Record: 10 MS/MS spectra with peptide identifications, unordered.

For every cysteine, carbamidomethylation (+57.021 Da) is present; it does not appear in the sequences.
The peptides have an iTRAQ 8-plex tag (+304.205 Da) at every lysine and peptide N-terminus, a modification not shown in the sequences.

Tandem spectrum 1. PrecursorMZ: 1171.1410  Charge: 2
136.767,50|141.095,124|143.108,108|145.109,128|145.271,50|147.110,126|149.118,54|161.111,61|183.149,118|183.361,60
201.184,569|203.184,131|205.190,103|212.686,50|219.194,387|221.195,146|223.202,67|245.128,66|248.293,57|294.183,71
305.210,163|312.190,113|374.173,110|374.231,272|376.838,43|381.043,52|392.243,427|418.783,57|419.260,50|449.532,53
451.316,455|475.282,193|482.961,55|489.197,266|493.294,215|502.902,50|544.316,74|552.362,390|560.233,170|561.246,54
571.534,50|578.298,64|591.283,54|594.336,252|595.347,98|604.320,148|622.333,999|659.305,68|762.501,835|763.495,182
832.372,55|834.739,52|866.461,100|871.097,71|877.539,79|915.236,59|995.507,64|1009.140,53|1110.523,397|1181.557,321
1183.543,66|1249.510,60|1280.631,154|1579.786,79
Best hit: STEPFEDAVLADPITK
Conf.: confident, 99%
Share of listed intensity explained: 60%; Protein match: Methyltransferase type 11 domain-containing protein (PTTT1_LOCUS7345, A0A8J9SPL4); Measured neutral mass: 2340.267 Da
Ion assignments: 245.128 = PF internal | 294.183 = PIT-18 internal | 305.210 = intact tag | 312.190 = PIT internal | 374.173 = EPF internal | 392.243 = b1 | 451.316 = y1 | 475.282 = b2-18 | 489.197 = PFED internal | 493.294 = b2 | 552.362 = y2 | 560.233 = PFEDA internal | 594.336 = a3 | 604.320 = b3-18 | 622.333 = b3 | 659.305 = PFEDAV internal | 762.501 = y4 | 866.461 = b5 | 877.539 = y5 | 995.507 = b6 | 1110.523 = b7 | 1181.557 = b8 | 1280.631 = b9 | 1579.786 = b12

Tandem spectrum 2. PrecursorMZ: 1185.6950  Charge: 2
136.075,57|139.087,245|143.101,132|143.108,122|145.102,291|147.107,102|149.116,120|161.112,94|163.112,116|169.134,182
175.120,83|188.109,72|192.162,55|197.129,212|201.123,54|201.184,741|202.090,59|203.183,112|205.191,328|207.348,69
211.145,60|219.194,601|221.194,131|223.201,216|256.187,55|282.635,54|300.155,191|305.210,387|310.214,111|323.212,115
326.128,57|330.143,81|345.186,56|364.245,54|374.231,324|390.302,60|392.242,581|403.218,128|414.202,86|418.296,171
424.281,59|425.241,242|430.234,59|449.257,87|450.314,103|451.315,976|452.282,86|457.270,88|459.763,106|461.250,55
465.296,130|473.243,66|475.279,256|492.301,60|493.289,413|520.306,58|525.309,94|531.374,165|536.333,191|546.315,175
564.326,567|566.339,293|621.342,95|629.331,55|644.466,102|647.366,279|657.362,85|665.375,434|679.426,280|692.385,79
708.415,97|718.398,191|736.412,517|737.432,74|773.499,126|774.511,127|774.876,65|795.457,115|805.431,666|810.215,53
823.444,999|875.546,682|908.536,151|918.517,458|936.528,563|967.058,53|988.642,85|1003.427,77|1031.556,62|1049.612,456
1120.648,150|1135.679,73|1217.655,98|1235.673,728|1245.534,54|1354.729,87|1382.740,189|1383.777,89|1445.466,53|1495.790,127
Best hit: STATASILADFLPVLDK
Conf.: confident, 99%
Share of listed intensity explained: 60%; Protein match: GrpE protein homolog (PTTT1_LOCUS30162, A0A8J9S7T3); Measured neutral mass: 2369.375 Da
Ion assignments: 169.134 = PV-28 internal | 197.129 = PV internal | 201.123 = SI internal | 211.145 = LP internal | 300.155 = LAD internal | 305.210 = intact tag | 364.245 = a1 | 392.242 = b1 | 425.241 = PVLD internal | 451.315 = y1 | 465.296 = a2 | 475.279 = b2-18 | 493.289 = b2 | 536.333 = a3 | 546.315 = b3-18 | 564.326 = b3 | 566.339 = y2 | 647.366 = b4-18 | 665.375 = b4 | 679.426 = y3 | 708.415 = a5 | 718.398 = b5-18 | 736.412 = b5 | 805.431 = b6-18 | 823.444 = b6 | 875.546 = y5 | 908.536 = a7 | 918.517 = b7-18 | 936.528 = b7 | 1049.612 = b8 | 1120.648 = b9 | 1217.655 = b10-18 | 1235.673 = b10 | 1382.740 = b11

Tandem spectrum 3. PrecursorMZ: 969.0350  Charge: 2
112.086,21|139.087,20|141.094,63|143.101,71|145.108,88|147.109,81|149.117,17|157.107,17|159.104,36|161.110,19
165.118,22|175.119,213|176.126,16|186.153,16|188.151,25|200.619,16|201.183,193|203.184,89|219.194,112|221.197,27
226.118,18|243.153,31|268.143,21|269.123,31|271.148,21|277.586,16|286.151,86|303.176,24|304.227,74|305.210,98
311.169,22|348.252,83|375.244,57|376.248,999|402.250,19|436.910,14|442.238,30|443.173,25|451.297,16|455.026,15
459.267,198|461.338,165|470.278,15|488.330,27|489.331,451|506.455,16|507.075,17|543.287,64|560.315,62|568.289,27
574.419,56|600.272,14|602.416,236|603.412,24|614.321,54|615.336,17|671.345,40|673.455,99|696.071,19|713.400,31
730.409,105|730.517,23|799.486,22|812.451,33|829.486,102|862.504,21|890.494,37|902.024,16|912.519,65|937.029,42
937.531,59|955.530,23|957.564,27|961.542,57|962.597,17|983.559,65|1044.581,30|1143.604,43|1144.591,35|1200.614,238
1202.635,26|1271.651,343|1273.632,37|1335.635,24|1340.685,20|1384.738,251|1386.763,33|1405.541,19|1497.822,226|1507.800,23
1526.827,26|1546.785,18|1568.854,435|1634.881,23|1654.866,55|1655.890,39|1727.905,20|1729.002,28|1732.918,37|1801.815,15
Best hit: ALLAGCAM[+15.9949]VGLTGVQR
Conf.: confident, 99%
Share of listed intensity explained: 64%; Protein match: Heat shock protein Hsp70 (HSP70F, B7GE61); Measured neutral mass: 1936.055 Da
Ion assignments: 112.086 = imm R-17 | 157.107 = y1-18 | 175.119 = y1 | 286.151 = y2-17 | 303.176 = y2 | 305.210 = intact tag | 348.252 = a1 | 376.248 = b1 | 402.250 = y3 | 442.238 = y4-17 | 459.267 = y4 | 461.338 = a2 | 489.331 = b2 | 543.287 = y5-17 | 560.315 = y5 | 574.419 = a3 | 602.416 = b3 | 673.455 = b4 | 713.400 = y7-17 | 730.409 = y7 | 812.451 = y8-17 | 829.486 = y8 | 862.504 = a6 | 890.494 = b6 | 912.519 = y9-64 | 937.029 = precursor-64^2 | 937.531 = precursor-64^2+i | 961.542 = b7 | 983.559 = y10-64 | 1044.581 = b8-64 | 1200.614 = y12-64 | 1271.651 = y13-64 | 1335.635 = y13 | 1384.738 = y14-64 | 1497.822 = y15-64 | 1634.881 = b14

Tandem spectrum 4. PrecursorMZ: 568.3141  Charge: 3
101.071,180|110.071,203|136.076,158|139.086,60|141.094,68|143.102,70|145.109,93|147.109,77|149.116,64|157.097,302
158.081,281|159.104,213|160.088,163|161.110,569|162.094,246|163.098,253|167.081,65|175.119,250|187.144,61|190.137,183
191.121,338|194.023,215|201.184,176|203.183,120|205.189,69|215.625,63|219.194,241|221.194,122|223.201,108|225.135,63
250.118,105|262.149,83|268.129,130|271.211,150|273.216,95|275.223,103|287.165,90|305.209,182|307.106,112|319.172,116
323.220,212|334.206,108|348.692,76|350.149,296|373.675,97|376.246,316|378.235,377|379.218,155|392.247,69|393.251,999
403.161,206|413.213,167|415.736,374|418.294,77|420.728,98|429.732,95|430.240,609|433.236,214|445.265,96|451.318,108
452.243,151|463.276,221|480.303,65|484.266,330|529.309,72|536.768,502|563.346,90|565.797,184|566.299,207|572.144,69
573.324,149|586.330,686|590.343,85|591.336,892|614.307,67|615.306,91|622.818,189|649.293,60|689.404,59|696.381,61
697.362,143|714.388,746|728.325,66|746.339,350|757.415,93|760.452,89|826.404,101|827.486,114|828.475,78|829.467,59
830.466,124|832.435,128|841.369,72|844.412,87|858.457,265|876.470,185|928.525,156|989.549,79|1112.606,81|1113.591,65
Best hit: ASQPSTIQGVPSAR
Conf.: confident, 99%
Share of listed intensity explained: 32%; Protein match: Uncharacterized protein (PTTT1_LOCUS43122, A0A8J9XB08); Measured neutral mass: 1701.920 Da
Ion assignments: 101.071 = imm Q | 175.119 = y1 | 215.625 = y4^2 | 348.692 = y7-18^2 | 376.246 = b1 | 413.213 = y4-17 | 430.240 = y4 | 445.265 = b2-18 | 463.276 = b2 | 529.309 = y5 | 563.346 = a3 | 573.324 = b3-18 | 586.330 = y6 | 591.336 = b3 | 696.381 = y7-18 | 697.362 = y7-17 | 714.388 = y7 | 757.415 = b5-18 | 827.486 = y8 | 858.457 = b6-18 | 876.470 = b6 | 928.525 = y9 | 989.549 = b7 | 1112.606 = y11

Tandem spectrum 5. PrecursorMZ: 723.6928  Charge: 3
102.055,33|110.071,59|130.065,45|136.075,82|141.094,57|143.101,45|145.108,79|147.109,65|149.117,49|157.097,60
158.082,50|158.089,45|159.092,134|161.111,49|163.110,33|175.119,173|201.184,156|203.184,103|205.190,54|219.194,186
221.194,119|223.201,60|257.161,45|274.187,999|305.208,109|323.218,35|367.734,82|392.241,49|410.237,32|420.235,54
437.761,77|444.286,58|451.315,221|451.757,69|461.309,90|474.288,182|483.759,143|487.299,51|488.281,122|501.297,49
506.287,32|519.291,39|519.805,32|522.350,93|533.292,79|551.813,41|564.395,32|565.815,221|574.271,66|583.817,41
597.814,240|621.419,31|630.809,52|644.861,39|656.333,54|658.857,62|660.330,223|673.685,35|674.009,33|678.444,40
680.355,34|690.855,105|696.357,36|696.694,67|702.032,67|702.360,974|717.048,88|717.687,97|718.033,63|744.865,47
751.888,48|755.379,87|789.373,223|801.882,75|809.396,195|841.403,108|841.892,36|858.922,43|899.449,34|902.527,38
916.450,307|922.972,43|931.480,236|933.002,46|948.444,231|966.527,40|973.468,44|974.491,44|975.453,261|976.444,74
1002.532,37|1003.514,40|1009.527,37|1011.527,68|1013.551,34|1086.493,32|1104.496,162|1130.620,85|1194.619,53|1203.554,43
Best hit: RPGFGM[+15.9949]VEWEGDVDVR
Conf.: confident, 99%
Share of listed intensity explained: 47%; Protein match: Peptidase S59 domain-containing protein (PTTT1_LOCUS11406, A0A8J9T8E7); Measured neutral mass: 2168.057 Da
Ion assignments: 102.055 = imm E | 159.092 = imm W | 175.119 = y1 | 257.161 = y2-17 | 274.187 = y2 | 410.237 = b5^2 | 461.309 = b1 | 483.759 = b6^2 | 488.281 = y4 | 533.292 = b7^2 | 597.814 = b8^2 | 660.330 = y6 | 690.855 = b9^2 | 702.360 = precursor-64^3 | 717.687 = precursor-18^3 | 755.379 = b10^2 | 789.373 = y7 | 841.403 = b12^2 | 948.444 = b14^2 | 975.453 = y8 | 1086.493 = y9-18 | 1104.496 = y9 | 1130.620 = b8-64 | 1194.619 = b8 | 1203.554 = y10

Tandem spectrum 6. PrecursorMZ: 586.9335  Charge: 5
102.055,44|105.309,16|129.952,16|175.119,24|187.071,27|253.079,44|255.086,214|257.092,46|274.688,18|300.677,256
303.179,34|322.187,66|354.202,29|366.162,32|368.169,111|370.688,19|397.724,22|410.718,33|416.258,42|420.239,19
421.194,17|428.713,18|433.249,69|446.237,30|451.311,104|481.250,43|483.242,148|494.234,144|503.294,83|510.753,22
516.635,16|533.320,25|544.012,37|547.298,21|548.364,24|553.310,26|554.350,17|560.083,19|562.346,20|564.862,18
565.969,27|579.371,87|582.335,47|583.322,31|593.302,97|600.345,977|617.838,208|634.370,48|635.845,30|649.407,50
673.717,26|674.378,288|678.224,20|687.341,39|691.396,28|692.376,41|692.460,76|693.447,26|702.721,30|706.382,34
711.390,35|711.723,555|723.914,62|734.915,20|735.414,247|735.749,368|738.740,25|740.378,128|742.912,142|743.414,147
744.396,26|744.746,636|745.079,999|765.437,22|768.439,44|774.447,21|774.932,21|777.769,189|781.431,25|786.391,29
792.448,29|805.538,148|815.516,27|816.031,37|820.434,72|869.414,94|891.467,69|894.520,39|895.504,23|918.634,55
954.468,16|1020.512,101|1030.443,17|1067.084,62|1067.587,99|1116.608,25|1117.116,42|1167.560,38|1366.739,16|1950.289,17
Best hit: AFDRPITELVTLSRDNVVPSLGAR
Conf.: confident, 99%
Share of listed intensity explained: 59%; Protein match: Uncharacterized protein (PHATRDRAFT_44488, B7FUA4); Measured neutral mass: 2929.631 Da
Ion assignments: 102.055 = imm E | 175.119 = y1 | 300.677 = y6^2 | 303.179 = y3 | 397.724 = b4^2 | 416.258 = y4 | 503.294 = y5 | 553.310 = b7^2 | 582.335 = y6-18 | 583.322 = precursor-18^5 | 600.345 = y6 | 617.838 = b8^2 | 635.845 = y12^2 | 673.717 = b15^3 | 674.378 = b9^2 | 692.376 = y13^2 | 711.723 = b16^3 | 723.914 = b10^2 | 742.912 = y14^2 | 743.414 = y14^2+i | 744.746 = b17^3 | 745.079 = b17^3+i | 765.437 = b11-18^2 | 774.447 = b11^2 | 777.769 = b18^3 | 792.448 = y15^2 | 894.520 = y9-18 | 895.504 = y9-17 | 1067.084 = b16^2 | 1067.587 = b16^2+i | 1116.608 = b17^2 | 1117.116 = b17^2+i | 1366.739 = y13-17

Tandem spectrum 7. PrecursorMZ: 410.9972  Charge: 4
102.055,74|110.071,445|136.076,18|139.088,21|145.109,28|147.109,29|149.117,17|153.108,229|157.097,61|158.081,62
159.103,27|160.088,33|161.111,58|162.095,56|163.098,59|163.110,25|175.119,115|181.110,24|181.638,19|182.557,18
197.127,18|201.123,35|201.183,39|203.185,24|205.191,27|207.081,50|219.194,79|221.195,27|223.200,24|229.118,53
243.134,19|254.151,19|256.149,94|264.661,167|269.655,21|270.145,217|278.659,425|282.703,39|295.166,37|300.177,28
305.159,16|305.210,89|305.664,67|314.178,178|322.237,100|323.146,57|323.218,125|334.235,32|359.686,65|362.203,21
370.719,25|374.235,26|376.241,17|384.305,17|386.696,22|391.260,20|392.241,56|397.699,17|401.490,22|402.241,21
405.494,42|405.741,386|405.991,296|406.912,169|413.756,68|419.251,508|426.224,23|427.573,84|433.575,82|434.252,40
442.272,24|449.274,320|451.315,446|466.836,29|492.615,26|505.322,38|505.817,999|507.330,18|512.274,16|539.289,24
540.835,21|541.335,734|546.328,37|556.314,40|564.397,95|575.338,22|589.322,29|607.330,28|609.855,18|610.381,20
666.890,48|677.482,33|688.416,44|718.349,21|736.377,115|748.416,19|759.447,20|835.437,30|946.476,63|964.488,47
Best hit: SNTEVELLK
Conf.: probable, 90%
Share of listed intensity explained: 13%; Protein match: Annexin (PHATR_44109, B5Y5D4); Measured neutral mass: 1639.960 Da
Ion assignments: 102.055 = imm E | 282.703 = y2^2 | 305.210 = intact tag | 392.241 = b1 | 451.315 = y1 | 564.397 = y2 | 589.322 = b3-18 | 607.330 = b3 | 677.482 = y3 | 736.377 = b4 | 835.437 = b5 | 946.476 = b6-18 | 964.488 = b6

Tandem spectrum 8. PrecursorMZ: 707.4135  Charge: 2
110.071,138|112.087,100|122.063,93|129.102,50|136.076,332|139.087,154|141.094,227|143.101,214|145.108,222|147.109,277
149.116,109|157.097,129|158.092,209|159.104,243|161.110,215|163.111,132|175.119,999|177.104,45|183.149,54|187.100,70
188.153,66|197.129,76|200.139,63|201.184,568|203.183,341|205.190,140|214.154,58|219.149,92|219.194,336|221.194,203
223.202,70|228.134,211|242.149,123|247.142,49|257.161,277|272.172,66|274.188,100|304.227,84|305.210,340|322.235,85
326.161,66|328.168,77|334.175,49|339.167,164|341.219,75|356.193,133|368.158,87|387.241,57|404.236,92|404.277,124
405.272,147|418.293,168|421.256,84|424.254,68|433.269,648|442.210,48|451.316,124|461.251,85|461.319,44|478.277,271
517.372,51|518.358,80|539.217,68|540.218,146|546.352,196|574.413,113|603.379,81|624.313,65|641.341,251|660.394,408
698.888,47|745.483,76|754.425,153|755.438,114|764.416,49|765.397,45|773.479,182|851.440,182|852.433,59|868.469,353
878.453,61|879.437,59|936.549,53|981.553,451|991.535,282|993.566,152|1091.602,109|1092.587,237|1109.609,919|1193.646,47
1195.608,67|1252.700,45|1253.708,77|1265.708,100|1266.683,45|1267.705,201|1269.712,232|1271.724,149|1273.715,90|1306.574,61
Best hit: QLNLYGFVR
Conf.: confident, 99%
Share of listed intensity explained: 40%; Protein match: HSF-type DNA-binding domain-containing protein (PTTT1_LOCUS28770, A0A8J9T5S9); Measured neutral mass: 1412.812 Da
Ion assignments: 112.087 = imm R-17 | 136.076 = imm Y | 158.092 = y1-17 | 175.119 = y1 | 257.161 = y2-17 | 274.188 = y2 | 305.210 = intact tag | 334.175 = LYG internal | 341.219 = LNL internal | 368.158 = YGF internal | 405.272 = a1 | 421.256 = y3 | 433.269 = b1 | 461.251 = y4-17 | 478.277 = y4 | 518.358 = a2 | 546.352 = b2 | 624.313 = y5-17 | 641.341 = y5 | 660.394 = b3 | 745.483 = a4 | 754.425 = y6 | 773.479 = b4 | 851.440 = y7-17 | 868.469 = y7 | 936.549 = b5 | 981.553 = y8 | 993.566 = b6

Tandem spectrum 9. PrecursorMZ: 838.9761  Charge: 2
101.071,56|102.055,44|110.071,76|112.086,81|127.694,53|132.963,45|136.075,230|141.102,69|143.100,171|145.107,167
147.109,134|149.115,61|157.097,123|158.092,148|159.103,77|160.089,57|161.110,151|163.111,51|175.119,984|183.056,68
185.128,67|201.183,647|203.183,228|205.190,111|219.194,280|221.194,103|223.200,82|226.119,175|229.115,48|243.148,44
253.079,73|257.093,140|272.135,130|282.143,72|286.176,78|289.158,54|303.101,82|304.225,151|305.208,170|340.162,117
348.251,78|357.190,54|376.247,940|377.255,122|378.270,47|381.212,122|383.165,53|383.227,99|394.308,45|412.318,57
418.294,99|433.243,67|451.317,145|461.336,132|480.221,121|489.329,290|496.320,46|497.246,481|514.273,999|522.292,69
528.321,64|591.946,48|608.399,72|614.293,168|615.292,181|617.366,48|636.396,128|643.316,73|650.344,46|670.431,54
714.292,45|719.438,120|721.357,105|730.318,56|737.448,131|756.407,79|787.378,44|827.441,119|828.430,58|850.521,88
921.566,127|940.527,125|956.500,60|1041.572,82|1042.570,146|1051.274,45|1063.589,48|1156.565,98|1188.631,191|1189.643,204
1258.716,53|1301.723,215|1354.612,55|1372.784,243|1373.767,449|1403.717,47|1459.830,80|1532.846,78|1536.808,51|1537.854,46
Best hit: ALFTLALEPQNR
Conf.: probable, 90%
Share of listed intensity explained: 48%; Protein match: LRRK2 ARM repeat domain-containing protein (PTTT1_LOCUS55057, A0A8J9XDN0); Measured neutral mass: 1675.938 Da
Ion assignments: 101.071 = imm Q | 102.055 = imm E | 112.086 = imm R-17 | 158.092 = y1-17 | 175.119 = y1 | 185.128 = LA internal | 226.119 = PQ internal | 272.135 = y2-17 | 286.176 = TLA internal | 289.158 = y2 | 340.162 = PQN internal | 348.251 = a1 | 376.247 = b1 | 433.243 = FTLA internal | 461.336 = a2 | 489.329 = b2 | 497.246 = y4-17 | 514.273 = y4 | 608.399 = a3 | 636.396 = b3 | 643.316 = y5 | 719.438 = b4-18 | 737.448 = b4 | 756.407 = y6 | 827.441 = y7 | 850.521 = b5 | 921.566 = b6 | 940.527 = y8 | 1041.572 = y9 | 1188.631 = y10 | 1189.643 = y10+i | 1301.723 = y11

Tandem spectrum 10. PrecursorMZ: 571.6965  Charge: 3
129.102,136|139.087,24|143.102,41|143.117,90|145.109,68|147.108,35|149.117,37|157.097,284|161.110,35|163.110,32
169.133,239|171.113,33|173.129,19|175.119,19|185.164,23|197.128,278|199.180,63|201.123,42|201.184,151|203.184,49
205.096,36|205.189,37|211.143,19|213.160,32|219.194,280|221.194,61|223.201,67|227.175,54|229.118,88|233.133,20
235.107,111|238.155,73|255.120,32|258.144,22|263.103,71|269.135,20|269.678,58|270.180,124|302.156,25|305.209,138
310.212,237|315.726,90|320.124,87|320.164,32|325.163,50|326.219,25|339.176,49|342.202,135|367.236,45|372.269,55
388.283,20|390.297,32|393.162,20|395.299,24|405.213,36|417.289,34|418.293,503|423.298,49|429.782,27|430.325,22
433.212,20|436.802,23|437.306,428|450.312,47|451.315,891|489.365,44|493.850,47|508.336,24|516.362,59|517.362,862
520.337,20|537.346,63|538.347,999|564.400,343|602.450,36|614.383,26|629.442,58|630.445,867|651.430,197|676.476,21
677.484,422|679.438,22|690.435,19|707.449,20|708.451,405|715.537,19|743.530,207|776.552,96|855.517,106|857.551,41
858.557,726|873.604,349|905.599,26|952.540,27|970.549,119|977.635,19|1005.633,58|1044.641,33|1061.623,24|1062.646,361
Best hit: LVLIDFGLSK
Conf.: confident, 99%
Share of listed intensity explained: 60%; Protein match: non-specific serine/threonine protein kinase (PHATRDRAFT_15848, B7GA87); Measured neutral mass: 1712.068 Da
Ion assignments: 143.117 = GL-28 internal | 171.113 = GL internal | 173.129 = LS-28 internal | 185.164 = VL-28 internal | 199.180 = LI-28 internal | 201.123 = LS internal | 205.096 = FG internal | 213.160 = VL internal | 227.175 = LI internal | 229.118 = ID internal | 235.107 = DF-28 internal | 258.144 = GLS internal | 263.103 = DF internal | 269.678 = y2^2 | 305.209 = intact tag | 320.124 = DFG internal | 326.219 = y3^2 | 342.202 = LID internal | 390.297 = a1 | 405.213 = FGLS internal | 418.293 = b1 | 451.315 = y1 | 489.365 = a2 | 517.362 = b2 | 520.337 = y2-18 | 538.347 = y2 | 602.450 = a3 | 630.445 = b3 | 651.430 = y3 | 690.435 = y4-18 | 708.451 = y4 | 715.537 = a4 | 743.530 = b4 | 855.517 = y5 | 858.557 = b5 | 952.540 = y6-18 | 970.549 = y6 | 1005.633 = b6 | 1044.641 = b7-18 | 1062.646 = b7

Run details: Organism(s): Phaeodactylum tricornutum. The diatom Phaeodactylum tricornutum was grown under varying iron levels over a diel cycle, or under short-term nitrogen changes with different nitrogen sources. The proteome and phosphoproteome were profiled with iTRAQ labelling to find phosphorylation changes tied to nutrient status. Proteolysis was carried out with trypsin. The data come from LTQ Orbitrap Velos.